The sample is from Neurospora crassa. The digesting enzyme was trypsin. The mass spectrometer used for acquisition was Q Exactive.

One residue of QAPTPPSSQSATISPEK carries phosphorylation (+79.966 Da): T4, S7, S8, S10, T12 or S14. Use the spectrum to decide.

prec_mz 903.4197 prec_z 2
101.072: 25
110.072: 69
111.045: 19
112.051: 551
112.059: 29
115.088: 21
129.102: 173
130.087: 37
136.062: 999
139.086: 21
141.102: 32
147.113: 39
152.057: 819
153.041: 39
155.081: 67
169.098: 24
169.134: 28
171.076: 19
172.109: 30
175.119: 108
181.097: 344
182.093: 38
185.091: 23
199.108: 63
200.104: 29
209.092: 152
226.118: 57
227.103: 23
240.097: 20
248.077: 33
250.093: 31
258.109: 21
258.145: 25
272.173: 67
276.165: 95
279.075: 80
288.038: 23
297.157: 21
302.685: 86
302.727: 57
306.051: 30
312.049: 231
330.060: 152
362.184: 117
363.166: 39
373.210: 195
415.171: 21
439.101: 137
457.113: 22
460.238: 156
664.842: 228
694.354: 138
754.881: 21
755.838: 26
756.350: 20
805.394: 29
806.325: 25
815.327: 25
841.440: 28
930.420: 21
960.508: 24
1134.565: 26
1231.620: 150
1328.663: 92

On the basis of y(13)(2+) at 664.842, y(12) at 1231.620 and y(13) at 1328.663, the site that fits is T4, not S7. Supporting ion data: y(13)(2+) at 664.842, y(12) at 1231.620 and y(13) at 1328.663. Fit: T4, not S8. The observation of y(13)(2+) at 664.842, y(12) at 1231.620 and y(13) at 1328.663 is consistent with T4 and inconsistent with S10. The site turns out to be T4: QAPT(ph)PPSSQSATISPEK.

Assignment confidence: secure, 99%
Explained peaks: y(13)(2+) = 664.842, y(3) = 373.210, y(1)-H2O = 129.102, y(4) = 460.238, y(12) = 1231.620, y(13) = 1328.663, y(1) = 147.113, b(2)-H2O = 182.093, y(1)-NH3 = 130.087, a(2) = 172.109, b(2) = 200.104, y(11) = 1134.565, a(1) = 101.072, y(2)-H2O = 258.145, y(9) = 960.508, y(15)-H3PO4(2+) = 754.881, b(3) = 297.157